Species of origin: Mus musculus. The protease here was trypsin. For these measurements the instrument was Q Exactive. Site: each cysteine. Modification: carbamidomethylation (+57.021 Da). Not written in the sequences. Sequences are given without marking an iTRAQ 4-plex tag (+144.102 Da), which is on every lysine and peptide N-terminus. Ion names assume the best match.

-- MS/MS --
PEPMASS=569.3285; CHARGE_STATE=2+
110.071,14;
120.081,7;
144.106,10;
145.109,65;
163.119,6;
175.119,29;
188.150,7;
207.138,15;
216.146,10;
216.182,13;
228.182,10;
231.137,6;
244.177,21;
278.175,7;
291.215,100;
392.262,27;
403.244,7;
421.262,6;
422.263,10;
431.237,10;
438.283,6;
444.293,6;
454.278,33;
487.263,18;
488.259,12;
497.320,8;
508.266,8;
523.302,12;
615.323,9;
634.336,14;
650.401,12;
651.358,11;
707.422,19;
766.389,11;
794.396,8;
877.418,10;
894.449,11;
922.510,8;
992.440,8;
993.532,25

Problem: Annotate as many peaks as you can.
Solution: 145.109 -> tag ion, 188.150 -> a1, 216.146 -> b1, 291.215 -> y1, 403.244 -> a3, 431.237 -> b3, 454.278 -> y2, 488.259 -> b4, 650.401 -> y4, 707.422 -> y5, 922.510 -> y7

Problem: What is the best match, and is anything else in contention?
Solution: ASQGPVYK (99%)

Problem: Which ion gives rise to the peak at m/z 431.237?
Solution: Ion: b3. m/z: 431.237. Corresponds to the first 3 residues (ASQ), charge 1+.

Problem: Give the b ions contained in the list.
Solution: b1, b3 and b4.